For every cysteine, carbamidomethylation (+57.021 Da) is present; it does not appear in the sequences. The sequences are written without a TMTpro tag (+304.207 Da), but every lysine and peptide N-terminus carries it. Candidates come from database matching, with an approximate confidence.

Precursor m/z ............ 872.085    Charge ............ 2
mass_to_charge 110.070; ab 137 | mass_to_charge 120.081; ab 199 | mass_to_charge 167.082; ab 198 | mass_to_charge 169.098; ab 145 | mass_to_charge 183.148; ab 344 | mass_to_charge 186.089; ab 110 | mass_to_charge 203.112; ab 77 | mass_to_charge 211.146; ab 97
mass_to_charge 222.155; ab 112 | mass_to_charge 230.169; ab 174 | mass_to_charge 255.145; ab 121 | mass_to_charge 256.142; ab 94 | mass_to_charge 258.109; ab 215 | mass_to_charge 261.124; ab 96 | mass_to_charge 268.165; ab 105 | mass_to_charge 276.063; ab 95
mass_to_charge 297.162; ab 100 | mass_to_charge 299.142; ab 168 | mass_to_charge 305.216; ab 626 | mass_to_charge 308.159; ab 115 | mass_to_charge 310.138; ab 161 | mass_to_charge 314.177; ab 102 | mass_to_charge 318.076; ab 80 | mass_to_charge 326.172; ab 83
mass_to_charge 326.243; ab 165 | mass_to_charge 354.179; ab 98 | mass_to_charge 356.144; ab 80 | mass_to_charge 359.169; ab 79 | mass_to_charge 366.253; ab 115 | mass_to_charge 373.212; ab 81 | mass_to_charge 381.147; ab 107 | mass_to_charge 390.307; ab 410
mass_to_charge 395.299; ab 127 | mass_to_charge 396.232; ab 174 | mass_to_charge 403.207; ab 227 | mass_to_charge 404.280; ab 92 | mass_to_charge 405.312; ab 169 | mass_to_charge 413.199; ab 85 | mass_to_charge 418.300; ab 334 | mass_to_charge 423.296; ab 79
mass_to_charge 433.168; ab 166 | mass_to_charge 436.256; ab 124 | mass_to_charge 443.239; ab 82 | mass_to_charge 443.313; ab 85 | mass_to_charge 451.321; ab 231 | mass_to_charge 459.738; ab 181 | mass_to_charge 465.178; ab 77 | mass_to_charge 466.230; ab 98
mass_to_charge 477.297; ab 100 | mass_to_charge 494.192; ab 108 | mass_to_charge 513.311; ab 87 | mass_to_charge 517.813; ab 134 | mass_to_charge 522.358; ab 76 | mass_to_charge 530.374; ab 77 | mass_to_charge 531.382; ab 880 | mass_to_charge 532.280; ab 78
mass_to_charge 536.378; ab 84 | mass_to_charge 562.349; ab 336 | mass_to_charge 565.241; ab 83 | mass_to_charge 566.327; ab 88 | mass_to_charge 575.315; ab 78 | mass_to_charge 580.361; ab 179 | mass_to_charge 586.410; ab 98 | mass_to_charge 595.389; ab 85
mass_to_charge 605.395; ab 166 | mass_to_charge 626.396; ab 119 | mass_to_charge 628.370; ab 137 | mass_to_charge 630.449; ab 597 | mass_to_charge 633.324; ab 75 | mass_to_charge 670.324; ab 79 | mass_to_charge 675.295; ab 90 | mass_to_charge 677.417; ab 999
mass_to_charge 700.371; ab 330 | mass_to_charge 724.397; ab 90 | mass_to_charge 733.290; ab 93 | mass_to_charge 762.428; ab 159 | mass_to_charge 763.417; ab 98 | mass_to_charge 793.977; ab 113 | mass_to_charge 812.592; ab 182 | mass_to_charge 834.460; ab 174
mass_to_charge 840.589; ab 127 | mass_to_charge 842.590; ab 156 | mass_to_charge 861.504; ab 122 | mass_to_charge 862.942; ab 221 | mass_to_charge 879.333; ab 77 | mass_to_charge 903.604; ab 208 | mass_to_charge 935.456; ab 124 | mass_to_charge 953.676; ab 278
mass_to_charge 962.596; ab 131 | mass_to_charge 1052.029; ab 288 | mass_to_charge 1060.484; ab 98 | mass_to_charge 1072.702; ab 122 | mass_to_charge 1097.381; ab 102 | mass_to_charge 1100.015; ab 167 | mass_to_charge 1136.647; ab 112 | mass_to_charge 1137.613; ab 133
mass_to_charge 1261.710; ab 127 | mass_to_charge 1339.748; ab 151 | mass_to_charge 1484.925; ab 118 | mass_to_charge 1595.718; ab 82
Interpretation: LLVPILLPEK - 99%
PTMs: only the fixed ones | Calculated monoisotopic mass: 1742.1567 Da | Backbone bonds with an ion: 8 of 9 | Protein match: Mannose-P-dolichol utilization defect 1 protein (MPDU1, O75352) | Taxon: Homo sapiens | Measured neutral mass: 1742.155 Da | Order not shown by the fragments: P4-I5
Interpreted peaks:
305.216 intact tag
390.307 a1
418.300 b1
423.296 int. LVPI
451.321 y1
531.382 b2
562.349 y2-18
580.361 y2
630.449 b3
677.417 y3
812.592 a5
840.589 b5
953.676 b6

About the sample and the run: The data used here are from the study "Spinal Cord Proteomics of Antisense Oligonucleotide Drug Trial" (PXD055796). Species: Homo sapiens. Sample conditions: run type: fraction series; material: spinal cord tissue; extract: high-pH reversed-phase peptide fraction; fraction: 54. Cleaved with trypsin. Fragmentation by HCD; spectra measured on Orbitrap Astral.